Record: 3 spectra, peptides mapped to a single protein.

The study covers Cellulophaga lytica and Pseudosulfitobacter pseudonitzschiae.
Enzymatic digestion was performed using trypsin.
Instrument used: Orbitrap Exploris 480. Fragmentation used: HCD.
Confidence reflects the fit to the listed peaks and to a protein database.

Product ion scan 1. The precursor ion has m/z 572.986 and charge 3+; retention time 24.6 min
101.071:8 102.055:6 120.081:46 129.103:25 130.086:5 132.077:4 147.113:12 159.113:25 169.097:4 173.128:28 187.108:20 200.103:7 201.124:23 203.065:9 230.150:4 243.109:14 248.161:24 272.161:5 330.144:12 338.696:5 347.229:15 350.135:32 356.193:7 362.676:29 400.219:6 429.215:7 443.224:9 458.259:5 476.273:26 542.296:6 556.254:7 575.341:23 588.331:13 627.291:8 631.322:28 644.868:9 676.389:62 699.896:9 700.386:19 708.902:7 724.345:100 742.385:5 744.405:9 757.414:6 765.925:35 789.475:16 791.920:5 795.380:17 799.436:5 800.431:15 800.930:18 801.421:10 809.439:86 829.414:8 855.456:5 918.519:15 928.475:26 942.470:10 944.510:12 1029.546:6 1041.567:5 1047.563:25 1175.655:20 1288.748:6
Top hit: VSNQIKEEITVEVTK - 0.99
Marked peaks:
| m/z | ion |
|---|---|
| 809.439 | y14²⁺ |
| 676.389 | y6 |
| 765.925 | y13²⁺ |
| 173.128 | internal TV-CO |
| 476.273 | y4 |
| 928.475 | b8 |
| 159.113 | a2 |
| 129.103 | y1-H2O |
| 1047.563 | y9 |
| 248.161 | y2 |
| 201.124 | internal TV |
| 575.341 | y5 |
| 1175.655 | y10 |
| 187.108 | b2 |
| 700.386 | y12-NH3²⁺ |
| 800.930 | y14-NH3²⁺ |
| 789.475 | y7 |
| 347.229 | y3 |
| 918.519 | y8 |
| 800.431 | y14-H2O²⁺ |
| 243.109 | internal NQ |
| 588.331 | y10²⁺ |
| 147.113 | y1 |
| 330.144 | internal SNQ |
| 644.868 | y11²⁺ |
| 443.224 | internal SNQI |
| 699.896 | y12-H2O²⁺ |
| 101.071 | Imm-Q |
| 429.215 | b4 |
| 708.902 | y12²⁺ |
| 356.193 | internal NQI |
| 757.414 | y13-NH3²⁺ |
| 1288.748 | y11 |
| 1029.546 | y9-H2O |
| 102.055 | Imm-E |
| 542.296 | b5 |
| 400.219 | b7²⁺ |
| 1041.567 | b9 |
| 338.696 | y6²⁺ |
| 458.259 | y4-H2O |
| 799.436 | b7 |
| 130.086 | y1-NH3 |
| 230.150 | y2-H2O |
| 169.097 | b2-H2O |
Further peaks fit a co-eluting peptide: SDFAPAMYSR/2 at m/z 572.76, with b2 203.065, b3 350.135, y4 556.254, y5 627.291, y6 724.345, y7 795.380

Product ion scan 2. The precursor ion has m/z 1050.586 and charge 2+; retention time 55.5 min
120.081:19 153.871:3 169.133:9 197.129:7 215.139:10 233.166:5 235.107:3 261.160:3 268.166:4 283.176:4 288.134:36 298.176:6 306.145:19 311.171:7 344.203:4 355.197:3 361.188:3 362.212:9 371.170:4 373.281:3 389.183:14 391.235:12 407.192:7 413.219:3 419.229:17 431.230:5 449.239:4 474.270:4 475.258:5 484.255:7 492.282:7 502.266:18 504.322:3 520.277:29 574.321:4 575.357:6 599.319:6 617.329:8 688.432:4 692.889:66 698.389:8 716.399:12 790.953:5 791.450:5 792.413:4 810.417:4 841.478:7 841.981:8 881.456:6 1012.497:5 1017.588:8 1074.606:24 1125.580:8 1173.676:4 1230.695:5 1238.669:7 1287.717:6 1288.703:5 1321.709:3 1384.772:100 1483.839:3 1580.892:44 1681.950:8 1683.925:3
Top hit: ASFITPVPGGVGPMTIAMLLK - 0.99
Marked peaks:
| m/z | ion |
|---|---|
| 1384.772 | y14 |
| 692.889 | y14²⁺ |
| 1580.892 | y16 |
| 288.134 | b3-H2O |
| 520.277 | b5 |
| 1074.606 | y10 |
| 306.145 | b3 |
| 120.081 | Imm-F |
| 502.266 | b5-H2O |
| 419.229 | b4 |
| 391.235 | a4 |
| 716.399 | b7 |
| 215.139 | internal IT |
| 169.133 | internal PV-CO |
| 698.389 | b7-H2O |
| 1681.950 | y17 |
| 841.981 | y17²⁺ isotope |
| 1017.588 | y9 |
| 617.329 | b6 |
| 841.478 | y17²⁺ |
| 197.129 | internal PV |
| 311.171 | internal VPGG |
| 492.282 | a5 |
| 1287.717 | y13 |
| 575.357 | y5 |
| 599.319 | b6-H2O |
| 298.176 | internal TPV |
| 233.166 | internal FI-CO |
| 791.450 | y16²⁺ isotope |
| 1230.695 | y12 |
| 790.953 | y16²⁺ |
| 449.239 | internal SFIT |
| 1173.676 | y11 |
| 235.107 | internal SF |
| 261.160 | internal FI |
| 1483.839 | y15 |
| 504.322 | y4 |
| 373.281 | y3 |

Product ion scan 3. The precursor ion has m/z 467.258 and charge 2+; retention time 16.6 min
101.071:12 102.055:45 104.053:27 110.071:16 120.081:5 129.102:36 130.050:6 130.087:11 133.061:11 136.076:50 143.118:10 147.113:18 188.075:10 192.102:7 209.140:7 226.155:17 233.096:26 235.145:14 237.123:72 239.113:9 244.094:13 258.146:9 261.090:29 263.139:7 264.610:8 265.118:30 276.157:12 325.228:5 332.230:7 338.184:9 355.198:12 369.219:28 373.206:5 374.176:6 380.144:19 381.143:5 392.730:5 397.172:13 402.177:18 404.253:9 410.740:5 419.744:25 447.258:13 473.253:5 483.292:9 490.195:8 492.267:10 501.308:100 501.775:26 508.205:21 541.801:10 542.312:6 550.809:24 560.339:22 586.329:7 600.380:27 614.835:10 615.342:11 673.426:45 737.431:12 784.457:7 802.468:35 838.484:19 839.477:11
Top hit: MELLDGKK - 0.99
Marked peaks:
| m/z | ion |
|---|---|
| 102.055 | Imm-E |
| 673.426 | y6 |
| 129.102 | y1-H2O |
| 802.468 | y7 |
| 261.090 | b2 |
| 104.053 | Imm-M |
| 233.096 | a2 |
| 560.339 | y5 |
| 147.113 | y1 |
| 447.258 | y4 |
| 130.087 | y1-NH3 |
| 332.230 | y3 |
| 784.457 | y7-H2O |
| 374.176 | b3 |
| 392.730 | y7-H2O²⁺ |
Further peaks fit a co-eluting peptide: TYDQEGAVYTHVPKEK/4 at m/z 466.98, with b2 265.118, y2 276.157, b3 380.144, y3 404.253, y4 501.308, b4 508.205, y6 737.431, y7 838.484

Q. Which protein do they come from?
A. Bifunctional protein FolD (folD, F0RF32, Cellulophaga lytica).

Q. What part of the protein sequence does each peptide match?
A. MELLDGKK (1-8), VSNQIKEEITVEVTK (9-23), ASFITPVPGGVGPMTIAMLLK (261-281).

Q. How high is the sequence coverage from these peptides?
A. A total of 44 of 295 residues (15%).